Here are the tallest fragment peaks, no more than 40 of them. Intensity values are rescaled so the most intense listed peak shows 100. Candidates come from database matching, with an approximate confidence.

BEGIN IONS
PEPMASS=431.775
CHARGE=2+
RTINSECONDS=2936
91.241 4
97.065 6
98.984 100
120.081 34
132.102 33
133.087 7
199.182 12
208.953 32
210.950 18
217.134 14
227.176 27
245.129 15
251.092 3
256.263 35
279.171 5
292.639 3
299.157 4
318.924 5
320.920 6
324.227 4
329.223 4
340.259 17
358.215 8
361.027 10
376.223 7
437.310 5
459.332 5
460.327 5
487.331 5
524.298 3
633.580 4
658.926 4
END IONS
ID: LLLFPFL
Confidence: 0.98
Calculated mass: 861.5364 Da
Observed mass: 861.535 Da
Fragment annotation:
120.081 → imm. F
132.102 → y1
227.176 → b2
340.259 → b3
199.182 → a2
358.215 → y3-H2O
376.223 → y3
459.332 → a4
487.331 → b4
279.171 → y2

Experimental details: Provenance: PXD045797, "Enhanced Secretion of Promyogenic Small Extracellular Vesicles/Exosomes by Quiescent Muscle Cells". The sample originates from Mus musculus. Experimental condition: strain: C2C12A2 myoblast subclone; material: small extracellular vesicles (exosomes) from culture supernatant; extract: ultracentrifugation exosome pellet, SDS-PAGE in-gel trypsin digest. Enzymatic digestion was performed using trypsin. Spectra were acquired by HCD fragmentation; the instrument was Orbitrap Exploris 240.